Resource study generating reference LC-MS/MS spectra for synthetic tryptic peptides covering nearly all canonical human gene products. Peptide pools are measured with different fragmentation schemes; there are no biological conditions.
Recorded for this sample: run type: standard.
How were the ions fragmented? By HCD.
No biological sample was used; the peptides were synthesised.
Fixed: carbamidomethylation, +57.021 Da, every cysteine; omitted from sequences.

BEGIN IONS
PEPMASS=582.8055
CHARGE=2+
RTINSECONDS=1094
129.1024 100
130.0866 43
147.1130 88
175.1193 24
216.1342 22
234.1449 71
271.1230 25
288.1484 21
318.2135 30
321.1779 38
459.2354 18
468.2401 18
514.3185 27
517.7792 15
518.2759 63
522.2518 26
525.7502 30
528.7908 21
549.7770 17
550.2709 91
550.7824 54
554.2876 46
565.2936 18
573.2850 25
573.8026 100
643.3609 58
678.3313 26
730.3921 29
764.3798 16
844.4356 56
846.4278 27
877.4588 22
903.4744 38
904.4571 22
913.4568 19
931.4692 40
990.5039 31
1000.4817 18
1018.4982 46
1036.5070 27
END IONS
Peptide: MRIIESNSSK
How sure: very strong
Calculated monoisotopic mass: 1163.5969 Da
Backbone bonds with an ion: 8 of 9
Precursor neutral mass: 1163.596 Da
Residues whose order the peaks leave open: M1-R2
Ions assigned: 147.1130 is y1, 234.1449 is y2, 321.1779 is y3, 522.2518 is y5, 764.3798 is y7, 877.4588 is y8, 288.1484 is b2, 514.3185 is b4, 643.3609 is b5, 730.3921 is b6, 844.4356 is b7, 931.4692 is b8, 1018.4982 is b9, 129.1024 is y1-18, 130.0866 is y1-17, 216.1342 is y2-18, 271.1230 is b2-17, 913.4568 is b8-18, 1000.4817 is b9-18, 903.4744 is a8, 990.5039 is a9, 573.8026 is precursor-18^2